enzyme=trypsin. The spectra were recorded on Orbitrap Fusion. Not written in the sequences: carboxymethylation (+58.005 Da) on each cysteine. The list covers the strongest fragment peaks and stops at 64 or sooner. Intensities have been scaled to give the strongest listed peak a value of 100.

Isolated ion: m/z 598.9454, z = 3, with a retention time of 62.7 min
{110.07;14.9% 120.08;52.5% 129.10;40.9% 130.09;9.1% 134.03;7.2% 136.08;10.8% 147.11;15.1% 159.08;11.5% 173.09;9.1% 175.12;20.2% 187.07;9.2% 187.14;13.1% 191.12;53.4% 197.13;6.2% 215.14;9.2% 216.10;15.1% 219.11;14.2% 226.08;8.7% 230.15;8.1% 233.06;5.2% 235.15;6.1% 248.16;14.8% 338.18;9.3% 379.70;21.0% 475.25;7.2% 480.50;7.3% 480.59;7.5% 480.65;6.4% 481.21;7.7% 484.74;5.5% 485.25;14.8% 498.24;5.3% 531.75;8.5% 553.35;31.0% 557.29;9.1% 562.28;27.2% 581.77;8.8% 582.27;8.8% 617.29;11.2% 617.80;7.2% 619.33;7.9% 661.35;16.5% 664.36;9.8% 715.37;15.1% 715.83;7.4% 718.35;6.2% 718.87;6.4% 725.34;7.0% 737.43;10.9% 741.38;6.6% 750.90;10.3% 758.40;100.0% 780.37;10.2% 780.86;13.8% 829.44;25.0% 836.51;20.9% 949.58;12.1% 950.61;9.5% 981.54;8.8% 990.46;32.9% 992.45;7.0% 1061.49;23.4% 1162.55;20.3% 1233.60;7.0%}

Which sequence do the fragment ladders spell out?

The precursor's neutral mass is 1793.814 Da, given m/z 598.9454 and charge 3+.

Stepping through the y ions from the C-terminus, beginning from water plus a proton (19.018):
y1 175.12: +156.10 = R
y2 338.18: +163.06 = Y
y3 475.25: +137.07 = H
y4 562.28: +87.03 = S
y5 661.35: +99.07 = V
y6 758.40: +97.05 = P
y7 829.44: +71.04 = A
y8 990.46: +161.02 = C(+58.01)
y9 1061.49: +71.03 = A
y10 1162.55: +101.06 = T
y11 1233.60: +71.05 = A
What remains between the final y ion and the whole peptide (MH+)? 561.22 = a stretch that the mass alone does not identify

These singly charged ions give only part of the sequence: {561.22}ATACAPVSHYR.

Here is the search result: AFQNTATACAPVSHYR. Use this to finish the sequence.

561.22 = AFQNT (calculated 561.255)
Total: 1793.816 Da calculated, 1793.814 Da from the precursor.

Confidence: secure, 99%
Identified fragments: y1+ 175.12, y2+ 338.18, y3+ 475.25, y4+ 562.28, y5+ 661.35, y6+ 758.40, y6++ 379.70, y7+ 829.44, y8+ 990.46, y9+ 1061.49, y10+ 1162.55, y10++ 581.77, y11+ 1233.60, y11++ 617.29, b2+ 219.11, y6-NH3+ 741.38, y13-H2O++ 715.83, y14-NH3++ 780.37, a2+ 191.12, int TA 173.09, int PV 197.13, int NT 216.10, int AC 233.06, H immonium 110.07, F immonium 120.08, Y immonium 136.08, y10++ 13C 582.27, y14-NH3++ 13C 780.86